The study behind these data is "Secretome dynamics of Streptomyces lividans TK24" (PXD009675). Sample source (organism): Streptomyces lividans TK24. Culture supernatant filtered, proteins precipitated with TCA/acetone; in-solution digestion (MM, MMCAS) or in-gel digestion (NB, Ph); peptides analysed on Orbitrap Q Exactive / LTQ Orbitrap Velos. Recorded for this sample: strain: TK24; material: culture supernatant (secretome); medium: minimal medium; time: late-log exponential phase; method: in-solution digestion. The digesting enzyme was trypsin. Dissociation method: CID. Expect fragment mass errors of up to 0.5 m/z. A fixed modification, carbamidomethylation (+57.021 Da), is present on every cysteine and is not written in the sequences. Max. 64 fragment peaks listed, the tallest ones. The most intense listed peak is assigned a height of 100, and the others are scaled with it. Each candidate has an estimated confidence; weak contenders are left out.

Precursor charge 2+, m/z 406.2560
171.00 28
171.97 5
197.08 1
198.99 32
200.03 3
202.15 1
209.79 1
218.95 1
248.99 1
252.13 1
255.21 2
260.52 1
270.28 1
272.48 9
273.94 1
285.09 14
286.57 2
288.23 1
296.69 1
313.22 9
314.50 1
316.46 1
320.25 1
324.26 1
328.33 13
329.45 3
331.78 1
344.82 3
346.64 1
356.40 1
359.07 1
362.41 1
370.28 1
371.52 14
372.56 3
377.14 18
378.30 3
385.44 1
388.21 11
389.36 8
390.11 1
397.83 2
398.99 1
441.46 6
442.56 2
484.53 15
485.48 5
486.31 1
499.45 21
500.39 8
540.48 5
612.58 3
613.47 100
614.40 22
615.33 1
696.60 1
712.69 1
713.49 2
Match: VVELVPR
Conf.: 0.70
Alternative assignments: VVEIVPR (0.25)
Fragment annotation, assuming the first: b2 = 198.99, y2-NH3 = 255.21, y2 = 272.48, b3 = 328.33, y3 = 371.52, y3 13C = 372.56, b4 = 441.46, b4 13C = 442.56, y4 = 484.53, y4 13C = 485.48, b5 = 540.48, y5 = 613.47, y5 13C = 614.40